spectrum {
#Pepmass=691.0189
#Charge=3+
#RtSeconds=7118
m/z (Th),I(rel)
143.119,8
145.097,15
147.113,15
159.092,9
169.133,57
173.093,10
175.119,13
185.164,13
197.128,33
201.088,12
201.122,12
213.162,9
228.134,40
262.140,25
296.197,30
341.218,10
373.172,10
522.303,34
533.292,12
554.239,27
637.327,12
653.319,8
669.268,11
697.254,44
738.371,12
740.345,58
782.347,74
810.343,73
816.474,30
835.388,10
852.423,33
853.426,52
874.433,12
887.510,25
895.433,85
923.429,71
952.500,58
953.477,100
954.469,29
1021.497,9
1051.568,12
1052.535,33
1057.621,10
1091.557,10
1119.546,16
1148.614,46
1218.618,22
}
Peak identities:
- 147.113: y1 +K
- 262.140: y2 +D
- 554.239: y4 +YE
- 653.319: y5 +V
- 740.345: y6 +S
- 853.426: y7 +I
- 952.500: y8 +V
- 1051.568: y9 +V
- 1148.614: y10 +P
- 173.093: b2 +TA
- 697.254: b7
- 810.343: b8 +I
- 923.429: b9 +I
- 1119.546: b11 +PV
- 1218.618: b12 +V
- 373.172: y3-H2O
- 145.097: a2
- 669.268: a7
- 782.347: a8
- 895.433: a9
- 1091.557: a11
- 169.133: PV-CO internal
- 185.164: VI-CO internal
- 197.128: PV internal
- 201.122: IS internal
- 213.162: VI internal
- 296.197: PVV internal
Possible sequences: {"TADQAGMIIPVVISVYEDK, carrying a sodium ion in place of a proton (+21.982 Da) at an undetermined site": "90%"}
Protein's organism: Streptococcus mutans
Measured neutral mass: 2070.035 Da

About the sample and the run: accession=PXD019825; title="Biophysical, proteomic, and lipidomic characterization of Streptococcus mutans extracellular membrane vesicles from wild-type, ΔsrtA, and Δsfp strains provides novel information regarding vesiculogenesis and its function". Origin (species): Streptococcus mutans serotype C. The proteins underwent trypsin digestion. Instrument for these spectra: Q Exactive HF.